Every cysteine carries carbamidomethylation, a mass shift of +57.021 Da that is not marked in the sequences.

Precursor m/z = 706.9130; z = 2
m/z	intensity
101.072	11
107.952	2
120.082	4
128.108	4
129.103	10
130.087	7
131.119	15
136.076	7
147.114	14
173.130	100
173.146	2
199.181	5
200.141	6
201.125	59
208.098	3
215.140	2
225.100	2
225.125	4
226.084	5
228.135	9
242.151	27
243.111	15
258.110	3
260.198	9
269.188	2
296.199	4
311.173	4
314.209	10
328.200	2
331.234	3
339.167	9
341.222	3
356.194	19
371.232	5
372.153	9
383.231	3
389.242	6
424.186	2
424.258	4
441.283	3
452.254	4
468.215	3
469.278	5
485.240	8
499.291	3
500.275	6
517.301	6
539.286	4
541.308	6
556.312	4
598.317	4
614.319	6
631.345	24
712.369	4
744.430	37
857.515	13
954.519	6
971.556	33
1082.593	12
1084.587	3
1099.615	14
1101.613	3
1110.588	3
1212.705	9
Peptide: SILQNIINQELK
Probability correct: 0.99
Other contenders: none found
Modified residues: none
Intensity explained: 82%
Bond coverage: 10 of 11
Organism: Candida albicans
Precursor neutral mass: 1411.811 Da
Ion assignments: Q immonium at 101.072; y1-H2O at 129.103; y1-NH3 at 130.087; y1 at 147.114; a2 at 173.130; int. NI-CO at 200.141; b2 at 201.125; int. NI at 228.135; int. LQ at 242.151; int. QN at 243.111; int. QE at 258.110; y2 at 260.198; b3-H2O at 296.199; b3 at 314.209; int. NII at 341.222; int. LQN at 356.194; y3-H2O at 371.232; int. NQE at 372.153; y3 at 389.242; b4-H2O at 424.258; int. ILQN at 469.278; int. INQE at 485.240; y4-H2O at 499.291; y4-NH3 at 500.275; y4 at 517.301; b5-NH3 at 539.286; y9-H2O++ at 541.308; b5 at 556.312; y5-NH3 at 614.319; y5 at 631.345; y6 at 744.430; y7 at 857.515; y8 at 971.556; y9-NH3 at 1082.593; y9 at 1099.615; y10 at 1212.705

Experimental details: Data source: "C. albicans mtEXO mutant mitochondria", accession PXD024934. The biological material was derived from Candida albicans. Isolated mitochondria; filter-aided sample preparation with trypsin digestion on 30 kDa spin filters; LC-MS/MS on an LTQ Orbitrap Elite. Sample conditions: material: isolated mitochondria; extract: FASP trypsin digest. Cleavage enzyme: trypsin. Spectra were recorded on LTQ Orbitrap Elite using HCD fragmentation.